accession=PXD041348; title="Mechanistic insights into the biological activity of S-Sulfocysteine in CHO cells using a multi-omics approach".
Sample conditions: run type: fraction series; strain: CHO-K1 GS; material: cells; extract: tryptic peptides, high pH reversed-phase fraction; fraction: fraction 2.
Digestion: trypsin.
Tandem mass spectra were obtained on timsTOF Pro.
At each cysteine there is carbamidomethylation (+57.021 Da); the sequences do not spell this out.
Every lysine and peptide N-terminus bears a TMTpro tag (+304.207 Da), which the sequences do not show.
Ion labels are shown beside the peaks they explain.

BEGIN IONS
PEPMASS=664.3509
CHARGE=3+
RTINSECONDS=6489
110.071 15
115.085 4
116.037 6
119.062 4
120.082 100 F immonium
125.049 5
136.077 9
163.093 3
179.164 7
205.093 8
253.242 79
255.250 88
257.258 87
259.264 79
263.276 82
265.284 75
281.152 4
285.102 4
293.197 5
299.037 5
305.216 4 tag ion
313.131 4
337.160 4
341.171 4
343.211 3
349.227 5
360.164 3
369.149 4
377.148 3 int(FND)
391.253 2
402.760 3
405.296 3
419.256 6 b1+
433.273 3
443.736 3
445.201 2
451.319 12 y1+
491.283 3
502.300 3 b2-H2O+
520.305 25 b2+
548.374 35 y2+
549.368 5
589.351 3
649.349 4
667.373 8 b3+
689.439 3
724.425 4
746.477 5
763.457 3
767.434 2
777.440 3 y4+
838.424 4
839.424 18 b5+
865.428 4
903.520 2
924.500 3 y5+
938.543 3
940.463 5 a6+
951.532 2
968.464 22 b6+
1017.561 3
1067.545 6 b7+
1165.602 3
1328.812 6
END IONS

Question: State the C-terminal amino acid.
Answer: Lysine, i.e. K.

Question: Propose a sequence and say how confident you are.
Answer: NTFGDEVFNDPK - 99%

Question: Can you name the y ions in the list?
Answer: y1, y2, y4 and y5.

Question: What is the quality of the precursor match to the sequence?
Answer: Error in ppm: +0.8 (calculated m/z 664.3504).

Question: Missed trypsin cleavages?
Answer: No missed sites.

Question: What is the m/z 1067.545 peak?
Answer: The signal at m/z 1067.545 corresponds to b7+, namely the first 7 residues (NTFGDEV), charge 1+.